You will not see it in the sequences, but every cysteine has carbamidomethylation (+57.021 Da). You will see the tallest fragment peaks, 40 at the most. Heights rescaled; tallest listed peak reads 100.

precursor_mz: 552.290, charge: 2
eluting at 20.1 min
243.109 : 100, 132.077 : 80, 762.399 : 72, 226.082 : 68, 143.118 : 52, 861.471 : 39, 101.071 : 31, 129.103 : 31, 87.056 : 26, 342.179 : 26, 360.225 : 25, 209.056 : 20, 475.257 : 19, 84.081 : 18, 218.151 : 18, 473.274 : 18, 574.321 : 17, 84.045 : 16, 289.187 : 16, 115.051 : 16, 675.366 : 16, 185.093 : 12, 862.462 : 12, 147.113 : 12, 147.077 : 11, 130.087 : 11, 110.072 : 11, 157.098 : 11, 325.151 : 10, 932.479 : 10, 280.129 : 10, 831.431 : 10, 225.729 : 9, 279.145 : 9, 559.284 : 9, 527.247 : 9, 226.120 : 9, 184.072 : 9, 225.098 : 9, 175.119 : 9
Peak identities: {"147.113": "y1 +K", "218.151": "y2 +A", "289.187": "y3 +A", "360.225": "y4 +A", "475.257": "y5 +D", "574.321": "y6 +V", "675.366": "y7 +T", "762.399": "y8 +S", "861.471": "y9 +V", "243.109": "b2 +NQ", "342.179": "b3 +V", "129.103": "y1-H2O", "130.087": "y1-NH3", "225.098": "b2-H2O", "226.082": "b2-NH3", "325.151": "b3-NH3", "87.056": "a1", "84.045": "Q-NH3 immonium", "84.081": "K-NH3 immonium", "101.071": "Q immonium"}
Likeliest peptide: NQVSTVDAAAK
Reliability: secure
Modified residues: none
Calculated monoisotopic mass: 1102.5619 Da
Explained intensity: 63%
Bonds covered: 9 of 10
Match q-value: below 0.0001
Neutral mass: 1102.565 Da

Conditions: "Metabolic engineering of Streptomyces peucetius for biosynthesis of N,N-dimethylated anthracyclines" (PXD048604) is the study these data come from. The origin of the sample is Streptomyces peucetius subsp. caesius. Protease for the digest: trypsin. Data were collected with HCD fragmentation on Q Exactive HF.